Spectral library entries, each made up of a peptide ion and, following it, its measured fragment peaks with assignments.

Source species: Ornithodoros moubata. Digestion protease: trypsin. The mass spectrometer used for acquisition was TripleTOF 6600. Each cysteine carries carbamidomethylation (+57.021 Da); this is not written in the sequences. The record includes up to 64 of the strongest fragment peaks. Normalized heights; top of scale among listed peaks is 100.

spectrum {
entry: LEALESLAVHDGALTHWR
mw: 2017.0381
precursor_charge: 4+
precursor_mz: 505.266
m/z	相対強度 (%)	帰属
1704.882	13	y15+
1591.797	71	y14+
1573.791	5
1573.785	21	y14-H2O+
1462.758	51	y13+
1444.741	7	y13-H2O+
1375.724	14	y12+
1262.644	40	y11+
1191.600	35	y10+
1092.533	54	y9+
1092.530	79
1076.522	4
1074.531	5	y9-H2O+
955.472	62	y8+
938.460	4	y8-NH3+
880.411	5
862.402	4
840.446	51	y7+
796.902	4
783.424	6	y6+
752.353	5
751.372	5
734.347	5
712.385	10	y5+
664.313	3
663.785	6
637.325	6
623.317	4	y11-NH3++
599.307	28	y4+
525.937	3
508.288	4
500.268	4
498.258	16	y3+
496.274	3
494.227	4
480.226	4
425.205	4
401.203	16	int. ALES
383.192	9
361.198	12	y2+
352.164	3	int. VHD
330.166	9	int. LES
314.172	20	b3+
312.156	12	int. LES-H2O
308.171	3	int. AVH
296.159	7	b3-H2O+
272.160	14	int. SLA
253.095	6	int. HD
243.135	80	b2+
237.135	5	int. VH
217.080	4	int. ES
215.139	100	a2+
201.105	18
199.072	4	int. ES-H2O
197.129	4
189.089	4	int. ES-CO
185.129	32	int. AL
175.117	8	y1+
173.108	14
171.096	4
157.134	64	int. AL-CO
143.118	4
110.071	12	H immonium
102.055	18	E immonium
}
Posterior probability: 0.99

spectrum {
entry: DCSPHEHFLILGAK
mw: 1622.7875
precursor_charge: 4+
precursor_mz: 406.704
m/z	相対強度 (%)	帰属
1348.762	5	y12+
1261.722	4
1261.714	10	y11+
1164.661	7	y10+
1123.473	26	b9+
1095.483	14	a9+
1063.458	4
1027.599	5	y9+
1010.393	62	b8+
992.374	6	b8-H2O+
982.396	29	a8+
975.365	4
950.374	5
933.345	3
933.336	4
898.564	4	y8+
895.356	4
863.319	100	b7+
848.411	8
845.308	5	b7-H2O+
835.328	8
835.320	10	a7+
828.297	4
803.297	4
761.500	7	y7+
761.377	4	int. PHEHFL
735.331	5
726.258	9	b6+
707.332	3
648.296	4	int. PHEHF
614.429	15	y6+
588.256	10
560.265	4
553.237	4	b9-H2O++
501.345	48	y5+
501.224	6	int. PHEH
473.229	9
388.261	84	y4+
386.165	4
365.833	3
284.202	4	int. ILG
276.069	10	b2+
275.175	79	y3+
272.091	6
267.113	5	int. HE
248.074	8	a2+
242.149	4
235.120	4	int. PH
233.169	6
227.178	4	int. LI
220.078	5
218.153	21	y2+
200.142	4	y2-H2O+
199.184	7	int. LI-CO
185.079	3
171.114	5	int. LG
159.078	4
157.083	5
147.114	37	y1+
133.060	15
130.088	20	y1-NH3+
129.104	24	y1-H2O+
120.082	80	F immonium
110.073	8	H immonium
}
Posterior probability: 0.99